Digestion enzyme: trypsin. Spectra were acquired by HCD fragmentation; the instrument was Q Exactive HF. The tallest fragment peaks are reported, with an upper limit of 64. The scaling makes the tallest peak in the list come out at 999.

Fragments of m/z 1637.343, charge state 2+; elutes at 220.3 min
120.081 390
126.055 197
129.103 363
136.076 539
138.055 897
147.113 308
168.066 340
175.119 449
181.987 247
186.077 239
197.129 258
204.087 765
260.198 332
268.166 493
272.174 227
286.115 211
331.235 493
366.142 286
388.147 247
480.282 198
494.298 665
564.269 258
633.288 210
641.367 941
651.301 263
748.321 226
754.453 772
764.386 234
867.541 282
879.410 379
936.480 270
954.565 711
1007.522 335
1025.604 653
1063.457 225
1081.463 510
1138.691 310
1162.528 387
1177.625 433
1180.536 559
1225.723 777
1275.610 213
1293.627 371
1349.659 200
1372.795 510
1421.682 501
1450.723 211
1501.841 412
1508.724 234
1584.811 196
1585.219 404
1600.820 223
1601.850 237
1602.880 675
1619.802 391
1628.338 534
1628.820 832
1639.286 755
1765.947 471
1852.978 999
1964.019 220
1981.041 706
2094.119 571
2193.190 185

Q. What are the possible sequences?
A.
1. LTAYDSLDSDVLQSYTEFSLASLLFYALK 99%

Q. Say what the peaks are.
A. 147.113 -> y_1; 260.198 -> y_2; 331.235 -> y_3; 494.298 -> y_4; 641.367 -> y_5; 754.453 -> y_6; 867.541 -> y_7; 954.565 -> y_8; 1025.604 -> y_9; 1138.691 -> y_10; 1225.723 -> y_11; 1372.795 -> y_12; 1501.841 -> y_13; 1602.880 -> y_14; 1765.947 -> y_15; 1852.978 -> y_16; 1981.041 -> y_17; 2094.119 -> y_18; 2193.190 -> y_19; 564.269 -> b_5; 651.301 -> b_6; 764.386 -> b_7; 879.410 -> b_8; 1081.463 -> b_10; 1180.536 -> b_11; 1293.627 -> b_12; 1421.682 -> b_13; 1508.724 -> b_14; 129.103 -> y_1-H2O; 1964.019 -> y_17-NH3; 197.129 -> b_2-H2O; 268.166 -> b_3-H2O; 633.288 -> b_6-H2O; 1063.457 -> b_10-H2O; 1162.528 -> b_11-H2O; 1275.610 -> b_12-H2O; 1628.338 -> prec-H2O^2; 1628.820 -> prec-NH3^2; 120.081 -> immonium F; 136.076 -> immonium Y

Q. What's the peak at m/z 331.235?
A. Assignment for m/z 331.235: y_3, i.e. the last 3 residues (ALK), charge 1+.

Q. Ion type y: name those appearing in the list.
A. y1, y2, y3, y4, y5, y6, y7, y8, y9, y10, y11, y12, y13, y14, y15, y16, y17, y18 and y19.